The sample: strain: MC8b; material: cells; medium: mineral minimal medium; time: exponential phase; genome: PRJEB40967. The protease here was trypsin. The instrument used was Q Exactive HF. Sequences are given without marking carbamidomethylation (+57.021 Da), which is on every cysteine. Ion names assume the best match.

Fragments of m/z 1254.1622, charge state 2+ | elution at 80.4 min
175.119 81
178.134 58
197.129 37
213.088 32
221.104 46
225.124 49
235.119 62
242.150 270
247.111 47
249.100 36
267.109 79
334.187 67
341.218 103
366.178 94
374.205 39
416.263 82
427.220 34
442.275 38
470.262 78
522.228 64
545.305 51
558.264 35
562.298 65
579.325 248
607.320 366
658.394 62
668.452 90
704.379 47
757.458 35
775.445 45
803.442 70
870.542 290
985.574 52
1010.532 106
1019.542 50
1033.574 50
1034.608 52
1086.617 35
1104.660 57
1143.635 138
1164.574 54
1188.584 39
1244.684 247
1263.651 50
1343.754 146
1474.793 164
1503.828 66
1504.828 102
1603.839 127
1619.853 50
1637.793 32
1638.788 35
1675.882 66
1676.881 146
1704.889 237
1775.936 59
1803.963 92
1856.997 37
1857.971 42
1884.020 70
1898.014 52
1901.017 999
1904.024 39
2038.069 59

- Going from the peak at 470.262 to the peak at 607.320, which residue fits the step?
  A gap of 137.058 fits histidine (H), residue mass 137.059.

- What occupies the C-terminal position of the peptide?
  That is arginine (R).

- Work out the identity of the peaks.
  {"y1 +R": 175.119, "y3 +QI": 416.263, "y4 +E": 545.305, "y5 +L": 658.394, "y6 +V": 757.458, "y7 +L": 870.542, "y8 +D": 985.574, "y9 +T": 1086.617, "y10 +G": 1143.635, "y11 +T": 1244.684, "y12 +V": 1343.754, "y13 +M": 1474.793, "y14 +E": 1603.839, "y15 +T": 1704.889, "y16 +V": 1803.963, "y17 +P": 1901.017, "y18 +H": 2038.069, "y18 2+": 1019.542, "b2 +LQ": 242.150, "b3 +V": 341.218, "b4 +E": 470.262, "b5 +H": 607.320, "b6 +P": 704.379, "b7 +V": 803.442, "b10 +TEM": 1164.574, "b11 +V": 1263.651, "b15": 1637.793, "y18-H2O 2+": 1010.532, "b2-NH3": 225.124, "a5": 579.325, "a7": 775.445, "internal-PV": 197.129, "internal-HP": 235.119, "internal-EH-H2O": 249.100, "internal-EH": 267.109, "internal-HPV": 334.187, "internal-VEH": 366.178, "internal-PVTE": 427.220, "internal-PVTEM": 558.264, "b15 isotope": 1638.788}

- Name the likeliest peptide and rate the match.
  LQVEHPVTEMVTGTDLVLEQIR, 99%